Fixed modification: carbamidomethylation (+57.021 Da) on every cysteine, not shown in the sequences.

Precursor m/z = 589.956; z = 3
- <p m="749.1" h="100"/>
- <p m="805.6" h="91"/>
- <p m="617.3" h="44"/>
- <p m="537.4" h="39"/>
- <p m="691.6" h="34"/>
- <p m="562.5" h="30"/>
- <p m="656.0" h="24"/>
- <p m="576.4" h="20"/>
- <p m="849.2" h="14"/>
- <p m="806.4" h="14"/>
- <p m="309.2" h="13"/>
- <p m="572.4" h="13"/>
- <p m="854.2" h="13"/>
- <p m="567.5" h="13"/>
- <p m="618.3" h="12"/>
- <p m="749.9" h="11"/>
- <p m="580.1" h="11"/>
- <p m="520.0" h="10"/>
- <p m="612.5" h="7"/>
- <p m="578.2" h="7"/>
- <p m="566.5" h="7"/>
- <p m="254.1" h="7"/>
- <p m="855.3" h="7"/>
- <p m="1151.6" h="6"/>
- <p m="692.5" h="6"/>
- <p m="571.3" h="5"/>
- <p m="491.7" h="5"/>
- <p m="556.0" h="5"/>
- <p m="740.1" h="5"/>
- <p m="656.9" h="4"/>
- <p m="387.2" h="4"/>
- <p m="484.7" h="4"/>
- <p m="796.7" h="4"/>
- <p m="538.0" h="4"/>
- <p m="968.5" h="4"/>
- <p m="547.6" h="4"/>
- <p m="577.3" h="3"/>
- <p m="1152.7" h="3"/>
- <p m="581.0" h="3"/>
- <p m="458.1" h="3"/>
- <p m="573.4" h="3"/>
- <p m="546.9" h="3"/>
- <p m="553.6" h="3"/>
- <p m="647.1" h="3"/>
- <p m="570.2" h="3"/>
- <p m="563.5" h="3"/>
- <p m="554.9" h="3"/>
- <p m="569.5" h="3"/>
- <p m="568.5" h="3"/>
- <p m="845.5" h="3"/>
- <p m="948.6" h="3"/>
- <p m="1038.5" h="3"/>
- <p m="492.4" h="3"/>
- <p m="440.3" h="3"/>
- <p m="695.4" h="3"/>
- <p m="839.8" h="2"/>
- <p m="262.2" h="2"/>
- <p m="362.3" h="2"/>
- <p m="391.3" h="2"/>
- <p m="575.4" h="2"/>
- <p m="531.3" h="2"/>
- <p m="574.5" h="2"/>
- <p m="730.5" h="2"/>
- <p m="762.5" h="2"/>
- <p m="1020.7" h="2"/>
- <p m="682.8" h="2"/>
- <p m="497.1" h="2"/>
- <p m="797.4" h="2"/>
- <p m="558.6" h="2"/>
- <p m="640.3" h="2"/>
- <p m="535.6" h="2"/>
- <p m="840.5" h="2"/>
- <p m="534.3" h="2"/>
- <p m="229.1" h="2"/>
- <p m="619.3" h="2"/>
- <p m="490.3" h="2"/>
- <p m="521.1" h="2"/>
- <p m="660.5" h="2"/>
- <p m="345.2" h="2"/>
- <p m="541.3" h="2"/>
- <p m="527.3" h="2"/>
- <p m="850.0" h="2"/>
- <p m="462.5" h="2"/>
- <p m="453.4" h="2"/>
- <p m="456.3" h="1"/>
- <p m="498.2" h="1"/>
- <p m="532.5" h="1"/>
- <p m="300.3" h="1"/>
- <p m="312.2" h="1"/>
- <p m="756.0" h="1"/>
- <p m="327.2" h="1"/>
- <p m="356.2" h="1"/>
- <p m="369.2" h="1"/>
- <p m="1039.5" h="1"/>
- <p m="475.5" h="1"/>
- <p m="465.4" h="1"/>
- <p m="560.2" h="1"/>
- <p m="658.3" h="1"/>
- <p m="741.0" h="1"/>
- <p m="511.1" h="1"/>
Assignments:
262.2	y2 +SR
391.3	y3 +E
617.3	y5 +PE
309.2	y5^2
730.5	y6 +L
845.5	y7 +D
556.0	y9^2 +QH
612.5	y10^2 +L
656.0	y11^2 +S
691.6	y12^2 +A
749.1	y13^2 +D
805.6	y14^2 +L
537.4	y14^3
849.2	y15^2 +S
387.2	b4
458.1	b5 +A
1038.5	b10
520.0	b10^2
1151.6	b11 +L
576.4	b11^2
254.1	b3-H2O
440.3	b5-H2O
640.3	b7-H2O
567.5	b11-H2O^2
618.3	y5 iso1
1039.5	b10 iso1
1152.7	b11 iso1
Interpretation: ASLDASLQHDLPEESR
Confidence: 0.99
Modifications: none
Calculated mass: 1766.8435 Da
Source protein: Uncharacterized protein Rv0876c (Rv0876c, P9WKR5)
Protein positions: 462-477
Observed mass: 1766.846 Da

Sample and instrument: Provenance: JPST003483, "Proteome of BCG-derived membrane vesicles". The material is from Mycobacterium tuberculosis variant bovis BCG. Experimental condition: strain: BCG; material: membrane vesicles; extract: SDS-PAGE in-gel tryptic digest. Peptides were produced with trypsin as the protease. MS instrument: LTQ Orbitrap Velos Pro. Fragment tolerance: 0.5 m/z.